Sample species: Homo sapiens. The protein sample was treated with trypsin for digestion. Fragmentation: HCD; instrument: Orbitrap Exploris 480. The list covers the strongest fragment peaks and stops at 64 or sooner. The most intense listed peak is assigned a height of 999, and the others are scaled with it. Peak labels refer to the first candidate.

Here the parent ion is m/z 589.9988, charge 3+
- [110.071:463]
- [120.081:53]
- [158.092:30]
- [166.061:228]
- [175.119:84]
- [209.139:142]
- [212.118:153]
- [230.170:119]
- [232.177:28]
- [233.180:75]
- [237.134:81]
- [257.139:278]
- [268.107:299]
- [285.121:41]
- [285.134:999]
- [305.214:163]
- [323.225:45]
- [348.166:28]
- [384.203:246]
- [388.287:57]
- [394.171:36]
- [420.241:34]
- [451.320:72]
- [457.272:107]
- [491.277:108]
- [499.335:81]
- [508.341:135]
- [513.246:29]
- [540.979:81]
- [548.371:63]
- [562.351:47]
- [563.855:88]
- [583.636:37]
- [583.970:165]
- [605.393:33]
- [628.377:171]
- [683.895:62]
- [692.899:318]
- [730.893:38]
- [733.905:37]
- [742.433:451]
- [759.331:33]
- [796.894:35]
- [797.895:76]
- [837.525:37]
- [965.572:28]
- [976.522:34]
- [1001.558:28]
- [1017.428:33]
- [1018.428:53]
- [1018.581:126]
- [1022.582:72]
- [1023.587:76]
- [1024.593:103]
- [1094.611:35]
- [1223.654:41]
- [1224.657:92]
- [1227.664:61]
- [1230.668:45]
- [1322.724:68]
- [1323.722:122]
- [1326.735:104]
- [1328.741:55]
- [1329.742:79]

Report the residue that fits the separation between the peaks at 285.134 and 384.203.
The peaks are 99.069 apart, matching valine (V) with residue mass 99.068.

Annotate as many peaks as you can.
b_2 (285.134) | immonium H (110.071) | y_8^2 (742.433) | y_7^2 (692.899) | a_2 (257.139) | b_3 (384.203) | y_6^2 (628.377) | whole tag (305.214) | internal HV-CO (209.139) | y_2 (508.341) | y_5^2 (563.855) | y_4^2 (499.335) | y_9^3 (540.979) | internal HV (237.134) | y_1 (451.320) | y_7-H2O^2 (683.895) | immonium F (120.081) | b_4 (513.246)

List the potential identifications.
FHVEEEGK[+304.2071]GK[+304.2071] (confidence 0.99)